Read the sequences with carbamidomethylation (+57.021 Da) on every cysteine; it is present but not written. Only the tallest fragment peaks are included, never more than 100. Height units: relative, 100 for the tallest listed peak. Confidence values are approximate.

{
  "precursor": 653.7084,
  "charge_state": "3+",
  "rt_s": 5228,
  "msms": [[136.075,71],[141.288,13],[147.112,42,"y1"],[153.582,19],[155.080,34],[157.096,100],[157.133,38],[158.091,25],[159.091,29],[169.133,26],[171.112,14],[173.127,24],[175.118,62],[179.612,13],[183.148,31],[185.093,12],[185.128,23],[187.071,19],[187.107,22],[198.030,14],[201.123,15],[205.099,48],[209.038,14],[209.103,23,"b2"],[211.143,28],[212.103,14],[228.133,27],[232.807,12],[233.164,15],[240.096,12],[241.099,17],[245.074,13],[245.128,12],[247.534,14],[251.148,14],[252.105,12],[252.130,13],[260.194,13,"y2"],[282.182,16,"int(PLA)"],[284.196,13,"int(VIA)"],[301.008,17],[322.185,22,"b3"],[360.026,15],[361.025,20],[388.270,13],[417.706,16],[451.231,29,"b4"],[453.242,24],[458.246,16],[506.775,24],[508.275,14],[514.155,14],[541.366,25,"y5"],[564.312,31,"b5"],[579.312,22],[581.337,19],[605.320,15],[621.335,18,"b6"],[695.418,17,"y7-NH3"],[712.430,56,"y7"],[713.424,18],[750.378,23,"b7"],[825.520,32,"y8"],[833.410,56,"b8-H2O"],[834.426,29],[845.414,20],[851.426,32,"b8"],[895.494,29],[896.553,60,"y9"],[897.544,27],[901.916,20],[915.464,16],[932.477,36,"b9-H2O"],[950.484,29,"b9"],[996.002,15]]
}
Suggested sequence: AHLEIGETVIAIGNPLALK - 99%
Mods: none
Elemental formula: C89H151N23O26
Calculated mass: 1958.1201 Da
Precursor error: -8.5 ppm
Matched intensity: 31%
Bond coverage: 14 of 18
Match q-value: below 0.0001
Taxon: Nitrospira moscoviensis
Precursor neutral mass: 1958.103 Da
Stretches of unproven order: A1-H2, G13-N14, P15-A17

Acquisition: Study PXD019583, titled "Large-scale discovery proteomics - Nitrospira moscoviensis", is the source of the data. Derived from Nitrospira moscoviensis. Deep discovery proteomics of the nitrite-oxidizing bacterium Nitrospira moscoviensis grown on nitrite in a membrane bioreactor, to confirm expression of a genome-scale metabolic model. A soluble/whole-cell protein digest was split into 8 high pH reversed-phase fractions, and a membrane protein fraction was digested with five protease schemes; each was injected in duplicate. Sample conditions: run type: fraction series; strain: M-1; genome: NZ_CP011801.1; material: cells; medium: NOB mineral salts medium with nitrite; setting: membrane bioreactor, steady state; extract: soluble protein fraction, high pH reversed-phase fractionated; fraction: high pH fraction 6. enzyme=trypsin. The peptides were measured on Q Exactive.